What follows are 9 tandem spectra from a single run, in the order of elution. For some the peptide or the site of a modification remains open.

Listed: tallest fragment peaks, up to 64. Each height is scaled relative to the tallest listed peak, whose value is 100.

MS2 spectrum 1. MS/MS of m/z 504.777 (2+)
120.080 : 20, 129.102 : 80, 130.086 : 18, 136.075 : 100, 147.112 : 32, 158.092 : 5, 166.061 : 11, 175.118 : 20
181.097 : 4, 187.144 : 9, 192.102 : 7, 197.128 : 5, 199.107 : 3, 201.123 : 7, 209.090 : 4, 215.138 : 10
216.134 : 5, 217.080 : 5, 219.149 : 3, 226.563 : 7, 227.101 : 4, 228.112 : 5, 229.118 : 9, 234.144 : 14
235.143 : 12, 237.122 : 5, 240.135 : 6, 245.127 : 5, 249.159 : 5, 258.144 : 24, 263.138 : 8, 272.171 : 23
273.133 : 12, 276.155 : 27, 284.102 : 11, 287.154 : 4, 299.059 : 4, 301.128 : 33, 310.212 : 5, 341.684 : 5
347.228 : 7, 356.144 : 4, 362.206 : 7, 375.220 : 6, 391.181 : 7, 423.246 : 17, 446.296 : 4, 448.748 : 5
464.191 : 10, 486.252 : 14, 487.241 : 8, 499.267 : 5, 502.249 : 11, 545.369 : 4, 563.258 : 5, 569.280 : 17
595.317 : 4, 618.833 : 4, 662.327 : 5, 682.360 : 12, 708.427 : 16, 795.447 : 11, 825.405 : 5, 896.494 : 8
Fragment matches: 129.102 = y1-H2O; 130.086 = y1-NH3; 136.075 = Imm-Y; 147.112 = y1; 215.138 = y4-NH3²⁺; 216.134 = y2-H2O; 234.144 = y2; 273.133 = a2; 301.128 = b2; 347.228 = y3; 362.206 = YVV internal; 423.246 = y7²⁺; 446.296 = y4; 464.191 = b3; 499.267 = HYVV internal; 545.369 = y5; 563.258 = b4; 662.327 = b5; 708.427 = y6
ID: YHYVVLSK, probability 99%
Elemental formula: C49H73N11O12

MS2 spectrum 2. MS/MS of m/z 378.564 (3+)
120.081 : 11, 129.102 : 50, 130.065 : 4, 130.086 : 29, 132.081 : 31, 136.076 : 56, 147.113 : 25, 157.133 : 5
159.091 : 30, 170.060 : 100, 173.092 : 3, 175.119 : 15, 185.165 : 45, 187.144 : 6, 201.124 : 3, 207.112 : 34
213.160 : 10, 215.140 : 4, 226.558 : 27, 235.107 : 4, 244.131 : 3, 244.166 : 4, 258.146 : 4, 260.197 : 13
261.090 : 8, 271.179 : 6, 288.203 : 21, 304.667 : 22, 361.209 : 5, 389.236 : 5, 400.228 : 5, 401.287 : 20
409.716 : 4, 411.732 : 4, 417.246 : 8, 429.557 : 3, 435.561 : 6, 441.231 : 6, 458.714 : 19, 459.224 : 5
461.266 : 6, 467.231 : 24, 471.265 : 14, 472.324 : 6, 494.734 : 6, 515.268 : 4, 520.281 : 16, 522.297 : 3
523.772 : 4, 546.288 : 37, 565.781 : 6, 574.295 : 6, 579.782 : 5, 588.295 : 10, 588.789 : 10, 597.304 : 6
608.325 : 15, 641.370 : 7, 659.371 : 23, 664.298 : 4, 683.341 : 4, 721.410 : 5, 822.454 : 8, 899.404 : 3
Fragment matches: 173.092 = y2; 185.165 = a2; 213.160 = b2; 304.667 = y6²⁺; 361.209 = y7²⁺; 400.228 = y4; 411.732 = y8²⁺; 461.266 = y9²⁺; 471.265 = y5; 608.325 = y6; 721.410 = y7; 822.454 = y8
ID: VLVTIHAARPG, probability 98%
Elemental formula: C51H88N16O13

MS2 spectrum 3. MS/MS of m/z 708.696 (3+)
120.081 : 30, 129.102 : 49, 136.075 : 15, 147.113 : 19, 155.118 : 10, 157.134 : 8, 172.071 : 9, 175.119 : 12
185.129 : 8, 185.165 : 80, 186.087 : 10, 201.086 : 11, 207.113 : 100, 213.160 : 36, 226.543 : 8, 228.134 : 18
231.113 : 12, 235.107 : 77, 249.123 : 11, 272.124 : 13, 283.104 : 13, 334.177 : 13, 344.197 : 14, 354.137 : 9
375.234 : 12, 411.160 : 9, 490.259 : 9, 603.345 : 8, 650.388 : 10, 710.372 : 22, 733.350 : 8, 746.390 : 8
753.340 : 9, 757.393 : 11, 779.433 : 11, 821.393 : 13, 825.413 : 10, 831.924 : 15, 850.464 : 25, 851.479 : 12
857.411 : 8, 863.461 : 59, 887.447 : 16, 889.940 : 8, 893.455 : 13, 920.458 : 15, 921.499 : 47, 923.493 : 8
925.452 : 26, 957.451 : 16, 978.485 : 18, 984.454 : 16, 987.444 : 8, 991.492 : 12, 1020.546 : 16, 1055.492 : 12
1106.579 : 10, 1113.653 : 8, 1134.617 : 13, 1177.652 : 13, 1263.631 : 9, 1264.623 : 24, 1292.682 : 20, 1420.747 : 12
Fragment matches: 120.081 = Imm-F; 129.102 = y1-H2O; 147.113 = y1; 186.087 = GAG internal; 207.113 = a2; 235.107 = b2; 272.124 = AAE internal; 334.177 = b3; 650.388 = y5; 746.390 = y15²⁺; 779.433 = y6; 831.924 = y17²⁺; 850.464 = y7; 887.447 = y18-NH3²⁺; 921.499 = y8; 1134.617 = y10; 1292.682 = y12; 1420.747 = y14
ID: SFVQGNAGAGTNVAAEFEKVK, probability 99%
Elemental formula: C93H146N26O31

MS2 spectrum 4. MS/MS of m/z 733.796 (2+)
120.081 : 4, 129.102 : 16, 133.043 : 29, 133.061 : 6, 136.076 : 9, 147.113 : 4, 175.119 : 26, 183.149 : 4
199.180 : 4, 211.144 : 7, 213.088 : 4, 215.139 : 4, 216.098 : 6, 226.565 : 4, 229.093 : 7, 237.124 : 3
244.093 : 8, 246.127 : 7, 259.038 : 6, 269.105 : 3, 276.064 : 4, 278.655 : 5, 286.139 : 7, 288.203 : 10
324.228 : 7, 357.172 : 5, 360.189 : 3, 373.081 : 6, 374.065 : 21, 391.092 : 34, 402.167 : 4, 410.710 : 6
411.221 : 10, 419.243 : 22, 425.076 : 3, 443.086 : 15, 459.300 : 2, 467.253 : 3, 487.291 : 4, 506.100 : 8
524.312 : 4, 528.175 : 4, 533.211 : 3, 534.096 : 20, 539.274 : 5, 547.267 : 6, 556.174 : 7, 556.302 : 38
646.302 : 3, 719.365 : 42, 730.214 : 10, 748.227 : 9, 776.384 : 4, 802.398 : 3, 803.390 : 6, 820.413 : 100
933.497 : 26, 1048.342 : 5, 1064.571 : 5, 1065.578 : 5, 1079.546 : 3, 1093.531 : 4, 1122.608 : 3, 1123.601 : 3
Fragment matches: 133.043 = Imm-C(cam); 136.076 = Imm-Y; 175.119 = y1; 215.139 = IT internal; 259.038 = b2; 269.105 = HM internal; 276.064 = DC(cam) internal; 288.203 = y2; 360.189 = y5²⁺; 374.065 = b3; 391.092 = DDC(cam) internal; 410.710 = y6²⁺; 419.243 = y3; 467.253 = y7²⁺; 506.100 = a4; 534.096 = b4; 539.274 = y4-NH3; 547.267 = y8²⁺; 556.302 = y4; 719.365 = y5; 730.214 = b6-H2O; 748.227 = b6; 802.398 = y6-H2O; 803.390 = y6-NH3; 820.413 = y6; 933.497 = y7; 1048.342 = b8; 1093.531 = y8
ID: C(pyrocam)DDC(cam)ITYHMIR, probability 75%; else other, probability 25%

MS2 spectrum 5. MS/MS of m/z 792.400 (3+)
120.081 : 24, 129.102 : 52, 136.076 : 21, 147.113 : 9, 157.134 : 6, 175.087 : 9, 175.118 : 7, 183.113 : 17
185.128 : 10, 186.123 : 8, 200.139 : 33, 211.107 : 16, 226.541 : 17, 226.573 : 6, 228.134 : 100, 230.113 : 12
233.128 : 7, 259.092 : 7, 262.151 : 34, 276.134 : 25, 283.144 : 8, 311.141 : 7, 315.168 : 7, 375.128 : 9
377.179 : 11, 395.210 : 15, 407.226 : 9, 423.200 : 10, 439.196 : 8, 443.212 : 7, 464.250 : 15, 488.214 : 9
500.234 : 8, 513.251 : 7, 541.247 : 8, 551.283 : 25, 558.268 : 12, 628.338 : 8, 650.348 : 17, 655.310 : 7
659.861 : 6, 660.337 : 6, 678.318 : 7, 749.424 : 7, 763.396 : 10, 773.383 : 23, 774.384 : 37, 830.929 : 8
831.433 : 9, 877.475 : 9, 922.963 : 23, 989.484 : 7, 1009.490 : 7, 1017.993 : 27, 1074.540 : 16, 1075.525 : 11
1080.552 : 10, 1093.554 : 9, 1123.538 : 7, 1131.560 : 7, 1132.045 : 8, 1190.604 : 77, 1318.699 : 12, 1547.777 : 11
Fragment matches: 129.102 = y1-H2O; 136.076 = Imm-Y; 147.113 = y1; 200.139 = a2; 211.107 = b2-NH3; 228.134 = b2; 375.128 = GDW(ox) internal; 407.226 = y3; 464.250 = y4; 488.214 = IGDW(ox) internal; 551.283 = y5; 650.348 = y6; 659.861 = y12²⁺; 749.424 = y7; 774.384 = y14²⁺; 830.929 = y15²⁺; 831.433 = y15²⁺ M+1; 877.475 = y8; 922.963 = y16-H2O²⁺; 989.484 = y17²⁺; 1009.490 = y18-NH3²⁺; 1017.993 = y18²⁺; 1074.540 = y19²⁺; 1075.525 = y10-H2O; 1093.554 = y10; 1131.560 = y20²⁺; 1190.604 = y11; 1318.699 = y12; 1547.777 = y14
ID: INIGDW(ox)INDKPSEQVVSGPYK, probability 75%; else other, probability 25%

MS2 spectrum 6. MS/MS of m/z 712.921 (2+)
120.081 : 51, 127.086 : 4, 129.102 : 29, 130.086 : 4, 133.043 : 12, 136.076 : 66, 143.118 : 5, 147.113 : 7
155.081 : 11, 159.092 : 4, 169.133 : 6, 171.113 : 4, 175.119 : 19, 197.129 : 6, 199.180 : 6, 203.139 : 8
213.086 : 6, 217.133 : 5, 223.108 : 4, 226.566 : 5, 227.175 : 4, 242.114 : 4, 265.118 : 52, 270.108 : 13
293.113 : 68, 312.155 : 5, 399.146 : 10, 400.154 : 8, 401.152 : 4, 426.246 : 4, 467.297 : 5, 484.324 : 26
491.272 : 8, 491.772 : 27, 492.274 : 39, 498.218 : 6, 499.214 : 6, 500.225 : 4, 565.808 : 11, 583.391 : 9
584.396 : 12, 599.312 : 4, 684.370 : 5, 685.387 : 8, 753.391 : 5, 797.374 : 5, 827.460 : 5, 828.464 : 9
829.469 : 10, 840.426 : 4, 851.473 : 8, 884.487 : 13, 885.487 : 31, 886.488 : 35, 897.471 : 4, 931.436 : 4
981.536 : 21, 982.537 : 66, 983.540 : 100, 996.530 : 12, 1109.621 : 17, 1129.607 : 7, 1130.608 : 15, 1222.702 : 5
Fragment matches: 203.139 = y2; 685.387 = b6; 897.471 = b8; 996.530 = b9; 1109.621 = b10; 1222.702 = b11
ID: LKSEVQPDVIILA, probability 60%; else other, probability 40%

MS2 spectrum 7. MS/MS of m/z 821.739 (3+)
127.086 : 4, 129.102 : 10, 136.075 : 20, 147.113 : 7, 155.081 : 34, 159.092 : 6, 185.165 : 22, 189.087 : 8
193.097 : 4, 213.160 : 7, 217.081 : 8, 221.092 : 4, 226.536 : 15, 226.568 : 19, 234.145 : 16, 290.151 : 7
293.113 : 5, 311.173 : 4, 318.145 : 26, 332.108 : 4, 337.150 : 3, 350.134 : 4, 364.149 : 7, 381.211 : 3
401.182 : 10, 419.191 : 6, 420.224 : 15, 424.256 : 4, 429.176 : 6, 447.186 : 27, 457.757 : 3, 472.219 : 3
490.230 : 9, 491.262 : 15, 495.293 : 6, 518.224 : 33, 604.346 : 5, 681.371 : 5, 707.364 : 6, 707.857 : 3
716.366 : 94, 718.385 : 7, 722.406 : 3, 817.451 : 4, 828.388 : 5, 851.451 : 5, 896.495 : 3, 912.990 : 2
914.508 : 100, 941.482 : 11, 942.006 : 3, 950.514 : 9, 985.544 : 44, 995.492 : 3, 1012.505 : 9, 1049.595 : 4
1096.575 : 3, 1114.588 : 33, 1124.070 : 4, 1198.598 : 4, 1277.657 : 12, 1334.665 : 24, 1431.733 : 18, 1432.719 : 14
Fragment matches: 129.102 = y1-H2O; 136.075 = Imm-Y; 147.113 = y1; 189.087 = a2; 217.081 = b2; 332.108 = b3; 381.211 = y3; 722.406 = y6; 851.451 = y7; 912.990 = y16²⁺; 950.514 = y8; 1049.595 = y9; 1124.070 = y20²⁺
ID: SEDSYGPHIGENKVVELLDAYK, probability 90%
Elemental formula: C109H167N27O38

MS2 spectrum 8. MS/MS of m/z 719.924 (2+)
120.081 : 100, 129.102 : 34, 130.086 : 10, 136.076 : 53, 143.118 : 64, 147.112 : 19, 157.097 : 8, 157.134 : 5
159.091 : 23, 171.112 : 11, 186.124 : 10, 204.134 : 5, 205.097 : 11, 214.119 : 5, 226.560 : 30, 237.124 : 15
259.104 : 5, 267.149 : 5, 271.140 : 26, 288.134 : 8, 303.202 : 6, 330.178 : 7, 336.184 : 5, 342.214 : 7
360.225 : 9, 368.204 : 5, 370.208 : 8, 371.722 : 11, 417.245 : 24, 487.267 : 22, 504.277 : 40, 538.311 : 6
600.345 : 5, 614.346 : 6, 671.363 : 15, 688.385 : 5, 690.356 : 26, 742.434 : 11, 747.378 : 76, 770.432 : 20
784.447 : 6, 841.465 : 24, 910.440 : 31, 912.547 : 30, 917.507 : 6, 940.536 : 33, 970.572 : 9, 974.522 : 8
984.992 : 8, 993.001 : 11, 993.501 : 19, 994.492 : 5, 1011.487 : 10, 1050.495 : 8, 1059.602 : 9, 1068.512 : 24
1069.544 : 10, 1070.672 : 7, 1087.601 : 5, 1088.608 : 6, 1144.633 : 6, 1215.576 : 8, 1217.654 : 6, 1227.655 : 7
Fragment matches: 129.102 = a2; 130.086 = y1-NH3; 147.112 = y1; 157.097 = b2; 159.091 = Imm-W; 186.124 = y2-H2O; 204.134 = y2; 271.140 = b3; 342.214 = a4; 370.208 = b4; 487.267 = y4; 600.345 = y5; 970.572 = y8
ID: GVNVVEIKLPWGK, probability 95%
Elemental formula: C68H111N17O17

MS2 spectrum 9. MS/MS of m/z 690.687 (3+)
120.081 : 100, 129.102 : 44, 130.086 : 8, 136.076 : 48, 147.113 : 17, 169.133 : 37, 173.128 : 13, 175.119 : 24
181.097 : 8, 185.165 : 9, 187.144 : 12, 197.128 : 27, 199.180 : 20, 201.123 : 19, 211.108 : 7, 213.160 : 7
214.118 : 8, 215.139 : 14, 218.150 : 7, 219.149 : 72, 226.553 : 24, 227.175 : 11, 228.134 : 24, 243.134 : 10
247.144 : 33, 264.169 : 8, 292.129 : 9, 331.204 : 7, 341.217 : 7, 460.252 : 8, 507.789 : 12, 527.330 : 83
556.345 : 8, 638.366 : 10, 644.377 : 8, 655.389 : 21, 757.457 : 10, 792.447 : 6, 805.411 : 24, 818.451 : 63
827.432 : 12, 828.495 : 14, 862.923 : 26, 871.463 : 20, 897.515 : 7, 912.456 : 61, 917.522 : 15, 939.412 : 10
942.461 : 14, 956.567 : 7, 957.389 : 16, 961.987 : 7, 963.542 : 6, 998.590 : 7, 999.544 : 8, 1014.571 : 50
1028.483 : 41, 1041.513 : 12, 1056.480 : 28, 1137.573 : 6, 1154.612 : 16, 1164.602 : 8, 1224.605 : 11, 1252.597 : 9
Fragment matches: 120.081 = Imm-F; 136.076 = Imm-Y; 169.133 = VP-CO internal; 173.128 = IS-CO internal; 175.119 = y1; 197.128 = VP internal; 201.123 = IS internal; 219.149 = a2; 247.144 = b2; 264.169 = y5²⁺; 292.129 = YQ internal; 331.204 = y3; 507.789 = y9²⁺; 527.330 = y5; 638.366 = y6-NH3; 655.389 = y6; 818.451 = y7; 862.923 = y15²⁺; 912.456 = y16²⁺; 917.522 = y8; 961.987 = y17²⁺; 1014.571 = y9; 1028.483 = a9; 1056.480 = b9; 1224.605 = a11; 1252.597 = b11
ID: FVVDNC(cam)ISVPVYQPVGVR with a sodium ion in place of a proton (+21.982 Da); the site is not settled, probability 90%

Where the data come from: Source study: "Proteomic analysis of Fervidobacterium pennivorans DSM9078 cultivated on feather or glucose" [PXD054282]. The sample was prepared from Fervidobacterium pennivorans DSM 9078. Experimental condition: strain: DSM 9078; genome: CP003260. Protease: trypsin. Data were collected on Orbitrap Exploris 480.